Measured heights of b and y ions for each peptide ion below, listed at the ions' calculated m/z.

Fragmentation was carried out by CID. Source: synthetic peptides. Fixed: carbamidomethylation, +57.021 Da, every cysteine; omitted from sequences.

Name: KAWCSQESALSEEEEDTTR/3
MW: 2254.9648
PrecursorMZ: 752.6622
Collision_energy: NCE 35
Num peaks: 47
246.624 2 y4 2+
273.628 1 b4 2+
276.167 137 y2
311.146 7 y5 2+
375.667 6 y6 2+
377.214 309 y3
381.174 7 b6 2+
386.219 38 b3
440.188 23 y7 2+
445.695 16 b7 2+
489.211 20 b8 2+
492.241 574 y4
504.709 83 y8 2+
524.729 193 b9 2+
546.249 75 b4
548.225 218 y9 2+
581.271 349 b10 2+
604.768 139 y10 2+
621.284 565 y5
624.788 605 b11 2+
633.281 69 b5
640.286 54 y11 2+
683.802 57 y12 2+
689.309 490 b12 2+
761.340 44 b6
812.353 17 y14 2+
818.351 801 b14 2+
855.869 50 y15 2+
879.369 791 y7
882.873 999 b15 2+
890.383 106 b7
935.884 34 y16 2+
977.415 101 b8
990.910 480 b17 2+
1008.412 389 y8
1048.452 371 b9
1064.442 18 y18 2+
1095.444 661 y9
1161.536 391 b10
1208.528 81 y10
1248.568 94 b11
1279.565 19 y11
1366.597 8 y12
1377.610 46 b12
1495.639 2 y13
1506.653 10 b13
1635.696 1 b14

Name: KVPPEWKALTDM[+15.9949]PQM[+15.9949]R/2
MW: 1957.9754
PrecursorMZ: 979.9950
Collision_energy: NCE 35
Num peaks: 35
322.154 1 y2
325.223 2 b3
422.276 1 b4
450.213 1 y3
512.234 1 y8 2+
525.311 1 b9 2+
547.266 16 y4
551.319 13 b5
611.800 5 y10 2+
694.301 161 y5
704.839 5 y11 2+
737.398 13 b6
755.392 1 b13 2+
769.361 5 y12 2+
809.328 16 y6
817.887 12 y13 2+
865.493 22 b7
866.413 999 y14 2+
892.939 1 b15 2+
910.376 25 y7
915.948 241 y15 2+
936.530 16 b8
1023.460 23 y8
1049.614 18 b9
1094.497 40 y9
1150.662 11 b10
1222.592 18 y10
1265.689 206 b11
1408.671 25 y11
1412.724 13 b12
1537.714 2 y12
1634.766 10 y13
1637.836 1 b14
1731.819 8 y14
1784.871 5 b15

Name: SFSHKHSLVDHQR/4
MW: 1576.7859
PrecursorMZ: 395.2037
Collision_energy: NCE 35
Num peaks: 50
147.417 1 y3 3+
152.092 1 y2 2+
175.119 10 y1
196.436 1 b5 3+
220.622 88 y3 2+
235.108 59 b2
242.122 1 b6 3+
256.477 1 y6 3+
271.133 1 b7 3+
278.135 8 y4 2+
285.487 8 y7 3+
294.150 5 b5 2+
303.178 55 y2
308.828 1 b8 3+
322.140 7 b3
327.670 42 y5 2+
341.851 1 b9 3+
362.680 9 b6 2+
373.872 36 y9 3+
380.193 5 b10 3+
384.212 15 y6 2+
406.196 4 b7 2+
419.558 119 y10 3+
425.879 38 b11 3+
427.728 104 y7 2+
440.236 38 y3
448.569 999 y11 3+
459.199 10 b4
462.738 12 b8 2+
468.565 9 b12 3+
496.257 70 y8 2+
497.592 120 y12 3+
512.272 7 b9 2+
555.263 36 y4
560.305 69 y9 2+
569.786 92 b10 2+
587.294 34 b5
628.834 3 y10 2+
638.315 7 b11 2+
654.332 26 y5
672.350 2 y11 2+
702.344 1 b12 2+
724.353 1 b6
745.884 1 y12 2+
767.416 3 y6
811.385 1 b7
854.448 4 y7
924.469 1 b8
991.507 1 y8
1023.537 1 b9